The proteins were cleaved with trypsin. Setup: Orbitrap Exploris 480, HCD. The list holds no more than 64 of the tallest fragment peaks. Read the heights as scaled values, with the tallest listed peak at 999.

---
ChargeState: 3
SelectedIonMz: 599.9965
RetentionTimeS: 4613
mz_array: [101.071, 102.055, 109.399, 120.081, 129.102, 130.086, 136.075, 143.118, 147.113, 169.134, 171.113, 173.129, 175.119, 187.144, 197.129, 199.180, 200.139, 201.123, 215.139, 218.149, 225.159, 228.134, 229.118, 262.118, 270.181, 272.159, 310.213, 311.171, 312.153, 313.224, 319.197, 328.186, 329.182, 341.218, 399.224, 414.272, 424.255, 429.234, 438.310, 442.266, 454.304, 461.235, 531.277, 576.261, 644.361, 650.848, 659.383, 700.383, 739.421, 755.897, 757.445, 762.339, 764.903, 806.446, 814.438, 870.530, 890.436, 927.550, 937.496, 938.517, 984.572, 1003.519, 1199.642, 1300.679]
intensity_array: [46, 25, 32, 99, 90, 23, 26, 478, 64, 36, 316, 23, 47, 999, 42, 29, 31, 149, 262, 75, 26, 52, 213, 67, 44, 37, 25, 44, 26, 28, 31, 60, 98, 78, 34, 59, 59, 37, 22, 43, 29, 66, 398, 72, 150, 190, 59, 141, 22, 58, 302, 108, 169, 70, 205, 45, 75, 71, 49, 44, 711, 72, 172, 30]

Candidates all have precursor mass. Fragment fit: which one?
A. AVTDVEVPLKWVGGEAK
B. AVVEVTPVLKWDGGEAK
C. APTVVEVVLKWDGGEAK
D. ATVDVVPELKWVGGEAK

Candidate B: AVVEVTPVLKWDGGEAK. The matched b and y ions number 6 for A, 16 for B, 7 for C and 4 for D.

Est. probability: 99%
Labelled peaks: imm(E) (102.055), y1-H2O+ (129.102), y1-NH3+ (130.086), a2+ (143.118), y1+ (147.113), b2+ (171.113), y2-H2O+ (200.139), y2-NH3+ (201.123), y2+ (218.149), b3+ (270.181), int. PVL (310.213), int. VVE (328.186), y3-H2O+ (329.182), b4+ (399.224), int. VEVT (429.234), int. PVLK (438.310), y5+ (461.235), y6+ (576.261), y12++ (650.848), y13++ (700.383), y14-H2O++ (755.897), y7+ (762.339), y14++ (764.903), y15++ (814.438), y8+ (890.436), y9+ (1003.519), y11+ (1199.642), y12+ (1300.679)
Likely interfering peptide: TIGGIIIPDTAK [z=2] - b2+ (215.139), b3+ (272.159), y3+ (319.197), b5+ (442.266), y5+ (531.277), y6+ (644.361), y7+ (757.445), y8+ (870.530), y9+ (927.550), y10+ (984.572)